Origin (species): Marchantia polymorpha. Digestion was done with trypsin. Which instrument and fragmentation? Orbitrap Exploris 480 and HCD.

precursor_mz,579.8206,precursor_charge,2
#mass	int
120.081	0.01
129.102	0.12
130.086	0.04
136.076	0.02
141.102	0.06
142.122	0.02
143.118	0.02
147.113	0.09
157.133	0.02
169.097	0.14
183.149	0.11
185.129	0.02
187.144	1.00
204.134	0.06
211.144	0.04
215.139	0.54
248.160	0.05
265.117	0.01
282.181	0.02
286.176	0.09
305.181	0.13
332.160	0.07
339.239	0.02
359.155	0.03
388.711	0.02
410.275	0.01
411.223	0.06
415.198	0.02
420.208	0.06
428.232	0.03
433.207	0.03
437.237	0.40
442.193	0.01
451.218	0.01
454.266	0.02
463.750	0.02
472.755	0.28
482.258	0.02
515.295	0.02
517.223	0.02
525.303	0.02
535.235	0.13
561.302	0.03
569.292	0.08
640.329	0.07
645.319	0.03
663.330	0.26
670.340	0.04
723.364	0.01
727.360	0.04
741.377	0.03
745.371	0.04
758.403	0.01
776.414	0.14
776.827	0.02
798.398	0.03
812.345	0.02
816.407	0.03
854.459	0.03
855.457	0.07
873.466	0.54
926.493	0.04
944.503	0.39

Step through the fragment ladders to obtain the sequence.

Taking the precursor at m/z 579.8206 with its charge of 2+, we get a neutral mass of 1157.627 Da.

From the C-terminus, the y series, with water plus one proton (19.018) as its origin:
y1 147.113: +128.095 = K
y2 204.134: +57.021 = G
y3 305.181: +101.047 = T
y4 420.208: +115.027 = D
y5 535.235: +115.027 = D
y6 663.330: +128.095 = K
y7 776.414: +113.084 = L/I
y8 873.466: +97.052 = P
y9 944.503: +71.037 = A
From the last y ion up to MH+: 214.13 = possibly L/I + T (order not shown)

In the b series, reading runs from the N-terminus and begins at a proton (1.007):
b2 215.139: +214.132 = possibly L/I + T (order not shown)
b3 286.176: +71.037 = A
b(n) 854.459: +568.283 = a stretch of undetermined residues
Remaining mass between the last b ion and MH+ - H2O: 286.16 = a stretch of undetermined residues

From these steps alone: <214.132>APLKDDTGK. L = Leu or Ile.

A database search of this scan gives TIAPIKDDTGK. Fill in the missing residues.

The gap of 214.132 is TI, calculated 214.132.
The whole peptide comes to 1157.629 Da, against 1157.627 measured.

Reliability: very strong, 99%
Peak assignments: 129.102 [y1-H2O] | 130.086 [y1-NH3] | 141.102 [internal AP-CO] | 147.113 [y1] | 157.133 [internal IA-CO] | 169.097 [internal AP] | 183.149 [internal PI-CO] | 185.129 [internal IA] | 187.144 [a2] | 204.134 [y2] | 211.144 [internal PI] | 215.139 [b2] | 282.181 [internal IAP] | 286.176 [b3] | 305.181 [y3] | 339.239 [internal PIK] | 359.155 [internal KDD] | 388.711 [y7++] | 410.275 [internal APIK] | 420.208 [y4] | 428.232 [y8-H2O++] | 437.237 [y8++] | 454.266 [internal PIKD] | 463.750 [y9-H2O++] | 472.755 [y9++] | 517.223 [y5-H2O] | 535.235 [y5] | 569.292 [internal PIKDD] | 645.319 [y6-H2O] | 663.330 [y6] | 670.340 [internal PIKDDT] | 758.403 [y7-H2O] | 776.414 [y7] | 854.459 [b8] | 855.457 [y8-H2O] | 873.466 [y8] | 926.493 [y9-H2O] | 944.503 [y9]